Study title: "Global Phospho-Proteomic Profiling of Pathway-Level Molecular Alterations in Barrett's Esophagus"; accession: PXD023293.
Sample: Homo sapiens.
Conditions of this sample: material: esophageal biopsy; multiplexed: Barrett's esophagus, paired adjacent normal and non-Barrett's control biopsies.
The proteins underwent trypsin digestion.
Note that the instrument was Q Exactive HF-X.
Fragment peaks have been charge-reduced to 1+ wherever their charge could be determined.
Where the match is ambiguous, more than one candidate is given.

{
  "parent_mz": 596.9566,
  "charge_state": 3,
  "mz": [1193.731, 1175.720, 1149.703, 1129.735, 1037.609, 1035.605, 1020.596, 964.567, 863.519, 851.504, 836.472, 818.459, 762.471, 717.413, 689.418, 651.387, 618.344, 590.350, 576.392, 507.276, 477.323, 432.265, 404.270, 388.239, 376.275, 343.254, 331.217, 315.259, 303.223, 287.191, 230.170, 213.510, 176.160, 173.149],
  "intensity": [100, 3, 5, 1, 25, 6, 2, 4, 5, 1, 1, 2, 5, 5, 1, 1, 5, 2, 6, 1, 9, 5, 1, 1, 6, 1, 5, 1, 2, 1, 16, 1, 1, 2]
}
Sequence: (+229.16)-GYGYGQGAGTLNMDR (60%)
Neutral mass: 1787.848 Da
Fragment ions: [(287.191, "b1"), (507.276, "b3"), (230.170, "tag ion")]